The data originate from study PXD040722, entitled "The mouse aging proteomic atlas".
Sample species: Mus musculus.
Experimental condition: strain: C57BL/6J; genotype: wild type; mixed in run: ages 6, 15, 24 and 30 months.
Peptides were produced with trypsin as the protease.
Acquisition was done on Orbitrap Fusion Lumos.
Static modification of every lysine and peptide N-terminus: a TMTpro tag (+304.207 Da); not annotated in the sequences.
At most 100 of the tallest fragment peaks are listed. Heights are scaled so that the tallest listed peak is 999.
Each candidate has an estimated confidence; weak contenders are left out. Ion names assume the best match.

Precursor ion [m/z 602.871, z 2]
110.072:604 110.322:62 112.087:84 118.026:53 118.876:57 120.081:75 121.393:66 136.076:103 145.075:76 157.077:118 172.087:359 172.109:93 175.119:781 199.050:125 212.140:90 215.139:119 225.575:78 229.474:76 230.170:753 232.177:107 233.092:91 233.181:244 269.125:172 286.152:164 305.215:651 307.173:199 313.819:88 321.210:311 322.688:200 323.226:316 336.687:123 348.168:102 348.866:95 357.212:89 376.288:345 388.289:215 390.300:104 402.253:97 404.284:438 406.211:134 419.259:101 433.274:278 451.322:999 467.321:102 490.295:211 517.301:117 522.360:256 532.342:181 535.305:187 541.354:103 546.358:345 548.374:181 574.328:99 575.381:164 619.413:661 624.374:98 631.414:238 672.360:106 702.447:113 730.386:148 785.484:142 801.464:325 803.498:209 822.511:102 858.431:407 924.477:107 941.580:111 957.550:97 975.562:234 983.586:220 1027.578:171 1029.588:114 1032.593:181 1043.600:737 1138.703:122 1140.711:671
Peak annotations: 175.119 = y1; 402.253 = y3; 574.328 = y5; 801.464 = y7; 404.284 = b1; 631.414 = b3; 702.447 = b4; 803.498 = b5; 286.152 = y2-NH3; 785.484 = b5-H2O; 376.288 = a1; 112.087 = R-NH3 immonium; 305.215 = whole tag
Likeliest peptide: VLNATVQR
Est. probability: 90%
Modified residues: only the fixed ones
Calculated monoisotopic mass: 1203.7260 Da
Share of listed intensity explained: 22%
Bond coverage: 5 of 7
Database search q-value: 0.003
Organism: Mus musculus
Neutral mass: 1203.727 Da
Order not fixed by the main ion series: L2-N3, V6-Q7